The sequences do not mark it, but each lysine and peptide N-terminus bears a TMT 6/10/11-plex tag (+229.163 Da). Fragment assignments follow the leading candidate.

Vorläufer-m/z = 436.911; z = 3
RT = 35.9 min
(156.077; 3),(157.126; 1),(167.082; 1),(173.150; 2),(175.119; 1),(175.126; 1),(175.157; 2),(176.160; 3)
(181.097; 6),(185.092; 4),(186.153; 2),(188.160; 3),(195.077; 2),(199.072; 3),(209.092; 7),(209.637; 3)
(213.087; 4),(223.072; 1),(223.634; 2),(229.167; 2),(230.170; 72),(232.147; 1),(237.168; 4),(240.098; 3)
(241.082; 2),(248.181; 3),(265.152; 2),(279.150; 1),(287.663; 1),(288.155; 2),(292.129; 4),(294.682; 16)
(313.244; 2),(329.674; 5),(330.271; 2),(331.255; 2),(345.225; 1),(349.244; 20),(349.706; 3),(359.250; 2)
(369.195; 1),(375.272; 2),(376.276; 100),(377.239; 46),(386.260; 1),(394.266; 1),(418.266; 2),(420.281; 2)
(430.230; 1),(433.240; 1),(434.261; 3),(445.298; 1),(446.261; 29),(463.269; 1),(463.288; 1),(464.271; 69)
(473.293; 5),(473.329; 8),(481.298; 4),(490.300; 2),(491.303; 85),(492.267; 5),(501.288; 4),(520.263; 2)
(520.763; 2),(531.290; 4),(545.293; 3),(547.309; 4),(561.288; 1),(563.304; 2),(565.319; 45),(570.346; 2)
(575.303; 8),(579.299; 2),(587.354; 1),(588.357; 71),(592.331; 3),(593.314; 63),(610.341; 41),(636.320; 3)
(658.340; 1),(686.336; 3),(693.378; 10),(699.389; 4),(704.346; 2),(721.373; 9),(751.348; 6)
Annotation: 185.092 is int PD-CO; 213.087 is int PD; 230.170 is intact tag; 294.682 is y3++; 349.244 is a1; 349.706 is y4-H2O++; 359.250 is y1-NH3; 376.276 is y1; 377.239 is b1; 446.261 is b2-H2O; 464.271 is b2; 473.293 is y2-H2O; 491.303 is y2; 565.319 is a3; 570.346 is y3-H2O; 575.303 is b3-H2O; 588.357 is y3; 593.314 is b3; 693.378 is a4; 699.389 is y4-NH3; 704.346 is b4-NH3; 721.373 is b4
Hits: {"FSEQPDK": "fairly confident, 95%"}
Mods: only the fixed ones; Formula: C53[13C]8H95N11[15N]2O18; Matched intensity: 77%; Order not fixed by the main ion series: none

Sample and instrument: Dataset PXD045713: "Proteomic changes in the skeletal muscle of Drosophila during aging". The sample material stems from Drosophila melanogaster. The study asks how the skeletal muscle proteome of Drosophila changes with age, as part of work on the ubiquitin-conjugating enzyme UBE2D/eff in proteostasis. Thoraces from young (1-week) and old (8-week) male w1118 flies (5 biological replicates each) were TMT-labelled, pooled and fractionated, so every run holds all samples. Experimental condition: run type: fraction series; strain: w1118; material: thorax (skeletal muscle), male; mixed conditions: age 1 week and 8 weeks; fraction: 13. Digestion protease: trypsin. The mass spectrometer used was Orbitrap Fusion, with HCD as the fragmentation method.